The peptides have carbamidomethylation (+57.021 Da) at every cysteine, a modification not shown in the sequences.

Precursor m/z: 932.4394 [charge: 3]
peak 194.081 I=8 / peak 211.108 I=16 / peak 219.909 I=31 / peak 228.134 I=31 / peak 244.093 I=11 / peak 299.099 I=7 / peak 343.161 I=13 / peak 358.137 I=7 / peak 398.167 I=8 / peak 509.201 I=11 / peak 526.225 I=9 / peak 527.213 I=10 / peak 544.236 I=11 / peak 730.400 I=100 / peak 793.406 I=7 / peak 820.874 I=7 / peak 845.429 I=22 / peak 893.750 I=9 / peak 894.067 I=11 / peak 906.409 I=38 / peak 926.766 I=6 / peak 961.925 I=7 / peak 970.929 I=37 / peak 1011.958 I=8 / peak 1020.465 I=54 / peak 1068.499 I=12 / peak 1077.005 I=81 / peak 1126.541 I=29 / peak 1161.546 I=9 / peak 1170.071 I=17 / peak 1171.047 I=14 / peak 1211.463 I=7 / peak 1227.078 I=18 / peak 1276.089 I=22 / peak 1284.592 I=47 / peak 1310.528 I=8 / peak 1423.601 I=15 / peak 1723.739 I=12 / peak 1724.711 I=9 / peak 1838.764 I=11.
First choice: VQDNSVLVEGNHEEREDDHGFITR (90%)
Mods: none | Elemental formula: C116H179N37O44 | Mass error: +2.0 ppm | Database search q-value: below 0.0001 | Source protein: Heat shock protein 23 (Hsp23, P02516) | Precursor neutral mass: 2794.296 Da
Identified fragments:
730.400 → y6
845.429 → y7
820.874 → y13++
906.409 → y15++
970.929 → y16++
1020.465 → y17++
1077.005 → y18++
1126.541 → y19++
1227.078 → y21++
1284.592 → y22++
228.134 → b2
343.161 → b3
544.236 → b5
961.925 → y16-H2O++
1011.958 → y17-NH3++
1068.499 → y18-NH3++
1161.546 → y20-NH3++
1276.089 → y22-NH3++
211.108 → b2-NH3
526.225 → b5-H2O
527.213 → b5-NH3
926.766 → parent-NH3+++
244.093 → internal-QD
358.137 → internal-QDN

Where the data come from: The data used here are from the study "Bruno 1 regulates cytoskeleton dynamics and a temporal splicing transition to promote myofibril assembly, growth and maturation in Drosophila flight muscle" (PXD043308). Species sampled: Drosophila melanogaster. Sample conditions: material: flight muscle. Proteolysis was carried out with trypsin. MS instrument: Q Exactive HF | fragmentation: HCD.